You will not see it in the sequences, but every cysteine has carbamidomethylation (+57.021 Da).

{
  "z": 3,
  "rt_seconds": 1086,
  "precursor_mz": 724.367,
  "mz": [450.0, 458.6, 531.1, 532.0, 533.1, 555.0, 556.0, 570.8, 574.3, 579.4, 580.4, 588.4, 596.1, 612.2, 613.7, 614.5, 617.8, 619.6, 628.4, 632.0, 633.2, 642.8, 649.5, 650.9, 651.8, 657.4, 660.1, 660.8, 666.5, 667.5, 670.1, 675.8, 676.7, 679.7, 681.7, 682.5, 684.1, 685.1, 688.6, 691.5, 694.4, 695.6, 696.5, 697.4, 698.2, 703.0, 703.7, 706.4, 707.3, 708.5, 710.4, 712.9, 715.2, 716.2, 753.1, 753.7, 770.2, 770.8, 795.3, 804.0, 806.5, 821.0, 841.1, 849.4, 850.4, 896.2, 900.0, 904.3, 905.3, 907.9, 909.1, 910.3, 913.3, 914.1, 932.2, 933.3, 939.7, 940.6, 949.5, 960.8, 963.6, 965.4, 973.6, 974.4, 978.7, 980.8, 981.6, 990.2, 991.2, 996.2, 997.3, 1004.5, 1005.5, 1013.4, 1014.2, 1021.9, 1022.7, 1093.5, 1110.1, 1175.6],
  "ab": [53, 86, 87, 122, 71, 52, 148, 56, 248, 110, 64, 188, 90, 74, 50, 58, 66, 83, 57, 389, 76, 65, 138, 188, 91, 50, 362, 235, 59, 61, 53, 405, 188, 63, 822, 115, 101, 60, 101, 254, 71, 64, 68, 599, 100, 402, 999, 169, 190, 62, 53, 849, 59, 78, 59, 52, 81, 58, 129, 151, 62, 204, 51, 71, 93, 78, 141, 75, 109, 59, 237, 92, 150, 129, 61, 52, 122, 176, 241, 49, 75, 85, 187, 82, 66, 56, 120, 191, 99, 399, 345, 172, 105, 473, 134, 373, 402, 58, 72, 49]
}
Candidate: KPM[Oxidation]MTAKEEISNYTGKAQK
ID confidence: 0.60
Lower-ranked matches: KPMM[Oxidation]TAKEEISNYTGKAQK - 0.40
Positional isomers that this scan does not fully resolve.
Species: Trichococcus patagoniensis
Interpreted peaks, assuming the first: y5 (531.1); y6 (632.0); y7 (795.3); y8 (909.1); y9 (996.2); y11^2 (619.6); y12^2 (684.1); y16^2 (900.0); y17^2 (973.6); y18^2 (1021.9); y18^3 (681.7); b7 (804.0); b10^2 (588.4); b12^2 (688.6); b13^2 (770.2); b14^2 (821.0); b16^2 (913.3)

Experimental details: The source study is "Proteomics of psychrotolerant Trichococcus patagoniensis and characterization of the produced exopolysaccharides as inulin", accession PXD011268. Origin (species): Trichococcus patagoniensis. Sample conditions: strain: DSM 18806T; material: cells; treatment: growth at 30 °C; extract: French press lysate, in-gel tryptic digest; fraction: gel slice a. Digested with trypsin. The fragmentation method was CID, and the measurements were made on LTQ Orbitrap. Fragment masses are of low resolution, good to about 0.5 m/z.